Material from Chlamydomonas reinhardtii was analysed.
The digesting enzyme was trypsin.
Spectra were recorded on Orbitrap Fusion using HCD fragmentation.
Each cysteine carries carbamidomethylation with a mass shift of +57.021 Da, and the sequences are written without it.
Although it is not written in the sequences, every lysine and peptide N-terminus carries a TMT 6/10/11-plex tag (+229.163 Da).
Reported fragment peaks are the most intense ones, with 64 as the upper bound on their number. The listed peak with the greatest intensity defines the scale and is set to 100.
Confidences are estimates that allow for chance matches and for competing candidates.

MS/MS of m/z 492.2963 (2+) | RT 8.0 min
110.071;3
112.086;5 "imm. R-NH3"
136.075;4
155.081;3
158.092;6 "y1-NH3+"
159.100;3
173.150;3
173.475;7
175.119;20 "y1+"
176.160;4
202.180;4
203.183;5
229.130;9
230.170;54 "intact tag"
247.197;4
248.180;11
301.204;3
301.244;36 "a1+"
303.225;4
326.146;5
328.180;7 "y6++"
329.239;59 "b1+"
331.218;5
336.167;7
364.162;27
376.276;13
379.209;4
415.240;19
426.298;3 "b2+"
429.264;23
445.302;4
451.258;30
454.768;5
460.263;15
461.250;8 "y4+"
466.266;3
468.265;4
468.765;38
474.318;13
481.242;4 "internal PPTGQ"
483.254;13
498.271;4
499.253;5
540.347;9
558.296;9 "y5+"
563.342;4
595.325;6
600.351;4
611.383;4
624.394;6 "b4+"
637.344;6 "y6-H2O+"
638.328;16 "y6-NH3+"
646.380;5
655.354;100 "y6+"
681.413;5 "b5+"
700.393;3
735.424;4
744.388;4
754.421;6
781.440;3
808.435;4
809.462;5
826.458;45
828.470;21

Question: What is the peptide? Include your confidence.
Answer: VPPTGQR
Conf.: 0.99

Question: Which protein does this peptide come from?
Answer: ATP-dependent Clp protease proteolytic subunit (CHLRE_07g331500v5, A8IH07), residues 168 to 174.